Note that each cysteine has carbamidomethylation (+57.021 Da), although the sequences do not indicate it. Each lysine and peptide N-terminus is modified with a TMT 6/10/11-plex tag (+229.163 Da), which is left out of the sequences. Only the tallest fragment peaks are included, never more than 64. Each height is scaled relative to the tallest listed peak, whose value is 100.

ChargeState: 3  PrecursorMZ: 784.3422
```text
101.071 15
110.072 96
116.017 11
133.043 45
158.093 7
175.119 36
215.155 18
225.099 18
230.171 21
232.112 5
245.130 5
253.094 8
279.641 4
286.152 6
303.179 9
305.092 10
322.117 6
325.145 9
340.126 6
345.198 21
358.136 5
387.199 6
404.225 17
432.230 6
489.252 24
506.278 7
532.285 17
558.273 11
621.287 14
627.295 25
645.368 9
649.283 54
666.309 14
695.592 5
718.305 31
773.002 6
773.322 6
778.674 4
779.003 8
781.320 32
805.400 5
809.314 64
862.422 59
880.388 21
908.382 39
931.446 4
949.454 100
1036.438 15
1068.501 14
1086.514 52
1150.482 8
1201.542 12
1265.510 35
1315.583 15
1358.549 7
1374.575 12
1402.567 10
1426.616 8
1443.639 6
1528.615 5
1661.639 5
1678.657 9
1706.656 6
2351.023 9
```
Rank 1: DSGCCVQNDHSGCIQTQR
Conf.: high, 99%
Modified residues: only the fixed ones; Elemental formula: C87[13C]4H148N31[15N]O35S3; Calculated monoisotopic mass: 2350.0052 Da; Mass error: -0.2 ppm; Protein: Inactive rhomboid protein 2 (RHBDF2, Q6PJF5); Location: 496-513; Measured neutral mass: 2350.005 Da
Peak identities: y1 at 175.12 | y2 at 303.18 | y3 at 404.23 | y4 at 532.29 | y5 at 645.37 | y6 at 805.40 | y7 at 862.42 | y8 at 949.45 | y9 at 1086.51 | y10 at 1201.54 | y11 at 1315.58 | y12 at 1443.64 | b1 at 345.20 | b2 at 432.23 | b3 at 489.25 | b4 at 649.28 | b5 at 809.31 | b6 at 908.38 | b7 at 1036.44 | b8 at 1150.48 | b9 at 1265.51 | b10 at 1402.57 | b13 at 1706.66 | y1-NH3 at 158.09 | y2-NH3 at 286.15 | y3-NH3 at 387.20 | y8-H2O at 931.45 | y9-H2O at 1068.50 | y12-NH3 at 1426.62 | b12-H2O at 1528.62 | a4 at 621.29 | a5 at 781.32 | a6 at 880.39 | a10 at 1374.58 | a13 at 1678.66 | prec-NH3 3+ at 778.67 | prec at 2351.02 | int HS at 225.10 | int DH at 253.09 | int SGC at 305.09 | int DHS-H2O at 322.12 | int DHS at 340.13 | int QND at 358.14 | immonium Q at 101.07 | immonium H at 110.07 | immonium C(cam) at 133.04 | tag ion at 230.17 | prec-NH3 3+ iso1 at 779.00

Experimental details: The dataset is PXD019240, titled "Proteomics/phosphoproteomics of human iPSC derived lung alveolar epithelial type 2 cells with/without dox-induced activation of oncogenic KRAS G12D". Material from Homo sapiens was analysed. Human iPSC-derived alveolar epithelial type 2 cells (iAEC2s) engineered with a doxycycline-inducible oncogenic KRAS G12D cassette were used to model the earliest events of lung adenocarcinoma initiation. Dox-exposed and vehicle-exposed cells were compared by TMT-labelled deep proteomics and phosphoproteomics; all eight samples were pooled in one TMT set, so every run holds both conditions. Sample details: strain: iPSC line with NKX2-1 GFP and SFTPC tdTomato reporters; material: iPSC-derived alveolar epithelial type 2 cells; genotype: doxycycline-inducible KRAS G12D in AAVS1; extract: whole proteome; tmt mix: doxycycline vs vehicle. Proteins were proteolysed with trypsin. Measured on Q Exactive HF-X. Note that fragments of known charge are reported as if singly charged.